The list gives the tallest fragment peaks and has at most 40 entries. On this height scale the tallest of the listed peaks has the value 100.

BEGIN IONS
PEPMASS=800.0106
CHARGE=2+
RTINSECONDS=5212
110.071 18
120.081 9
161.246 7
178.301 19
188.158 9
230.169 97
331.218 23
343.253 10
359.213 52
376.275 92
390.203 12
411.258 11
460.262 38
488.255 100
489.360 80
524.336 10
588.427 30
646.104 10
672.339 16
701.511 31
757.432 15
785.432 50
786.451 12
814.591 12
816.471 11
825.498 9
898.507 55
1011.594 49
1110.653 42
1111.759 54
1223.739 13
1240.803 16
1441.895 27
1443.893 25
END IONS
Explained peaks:
  376.275 y1 +K(+229.16)
  489.360 y2 +L
  588.427 y3 +V
  701.511 y4 +L
  814.591 y5 +L
  1111.759 y8 +PSL
  1240.803 y9 +E
  359.213 b1 +(+229.16)-E
  488.255 b2 +E
  672.339 b4 +PS
  898.507 b6 +LL
  1011.594 b7 +L
  1110.653 b8 +V
  1223.739 b9 +L
  331.218 a1
  460.262 a2
  411.258 internal-PSLL
  230.169 tag ion
Interpretation: (+229.16)-EEPSLLLVLK(+229.16)
Probability correct: 99%
Not ruled out: none
Mods: a TMT 6/10/11-plex tag on the N-terminus and a TMT 6/10/11-plex tag on K10 | Formula: C69[13C]8H133N13[15N]2O20 | Calculated mass: 1598.0060 Da | Precursor error: +0.4 ppm | Matched intensity: 76% | Cleavages seen: 8 of 9 | Observed mass: 1598.007 Da | Residues the ladder does not order: P3-S4

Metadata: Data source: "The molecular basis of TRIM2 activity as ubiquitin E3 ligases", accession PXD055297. The study's record names Homo sapiens and Mus musculus. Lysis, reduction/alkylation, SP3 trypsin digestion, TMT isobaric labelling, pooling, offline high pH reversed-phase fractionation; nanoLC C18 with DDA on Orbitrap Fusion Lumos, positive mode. Experimental condition: method: TMT isobaric labelling, high pH reversed-phase fractionation, nanoLC-MS/MS DDA; fraction: fraction 3. Protease used: trypsin. Fragmentation | HCD.